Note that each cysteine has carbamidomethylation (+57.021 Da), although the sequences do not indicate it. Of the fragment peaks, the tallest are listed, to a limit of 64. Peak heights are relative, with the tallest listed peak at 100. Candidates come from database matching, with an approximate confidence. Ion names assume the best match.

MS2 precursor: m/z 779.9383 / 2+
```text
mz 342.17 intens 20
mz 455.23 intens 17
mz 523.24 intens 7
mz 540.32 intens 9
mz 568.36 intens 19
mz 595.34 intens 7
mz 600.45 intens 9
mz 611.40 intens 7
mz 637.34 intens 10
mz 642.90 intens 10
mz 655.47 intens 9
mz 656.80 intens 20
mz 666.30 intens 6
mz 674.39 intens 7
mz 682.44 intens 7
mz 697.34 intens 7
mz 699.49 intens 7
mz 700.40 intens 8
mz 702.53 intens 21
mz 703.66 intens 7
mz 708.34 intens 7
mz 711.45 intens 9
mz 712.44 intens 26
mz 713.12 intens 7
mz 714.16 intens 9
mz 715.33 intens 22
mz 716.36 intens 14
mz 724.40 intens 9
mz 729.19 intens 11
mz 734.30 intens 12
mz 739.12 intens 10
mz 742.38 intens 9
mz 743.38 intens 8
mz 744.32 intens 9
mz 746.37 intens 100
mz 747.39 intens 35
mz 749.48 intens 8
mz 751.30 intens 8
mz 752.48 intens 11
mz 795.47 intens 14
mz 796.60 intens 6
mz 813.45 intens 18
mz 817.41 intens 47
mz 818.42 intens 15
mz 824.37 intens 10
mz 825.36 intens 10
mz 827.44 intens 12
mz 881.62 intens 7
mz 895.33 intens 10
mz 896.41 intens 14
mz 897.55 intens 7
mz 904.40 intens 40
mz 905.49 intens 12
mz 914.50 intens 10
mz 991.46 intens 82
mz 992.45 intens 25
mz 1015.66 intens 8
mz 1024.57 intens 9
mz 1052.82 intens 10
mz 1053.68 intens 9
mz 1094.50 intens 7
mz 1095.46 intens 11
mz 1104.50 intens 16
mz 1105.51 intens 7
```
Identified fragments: {"y7": 746.37, "y8": 817.41, "y9": 904.40, "y10": 991.46, "y11": 1104.50, "b3": 342.17, "b4": 455.23, "b5": 568.36, "b6": 655.47, "b7": 742.38, "b8": 813.45, "b10": 1024.57, "b6-H2O": 637.34, "b7-H2O": 724.40, "b8-H2O": 795.47, "b11-NH3": 1094.50, "a5": 540.32, "y7 iso1": 747.39, "b8-H2O iso1": 796.60, "y8 iso1": 818.42, "y9 iso1": 905.49, "y10 iso1": 992.45, "y11 iso1": 1105.51}
Best candidate: LLDLLSSAPNSSTLK
Probability correct: 99%
Chemical formula: C68H119N17O24 | Mass error: +0.4 ppm | Explained intensity: 56% | Bond coverage: 7 of 14 | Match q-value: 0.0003 | Protein: Adenylosuccinate synthetase (TCDM_08690, V5BBP4) | Position in protein: 190-204 | Taxon: Trypanosoma cruzi | Order not fixed by the main ion series: L1-D3, P9-N10, S11-K15

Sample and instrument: The sample was taken from Trypanosoma cruzi Dm28c. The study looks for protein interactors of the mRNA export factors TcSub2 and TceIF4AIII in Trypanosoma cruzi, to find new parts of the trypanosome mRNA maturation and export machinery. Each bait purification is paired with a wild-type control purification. Conditions of this sample: strain: Dm28c; genotype: wild type. Protease: trypsin. The instrument was LTQ Orbitrap XL ETD. Fragment masses are of low resolution, good to about 0.5 m/z.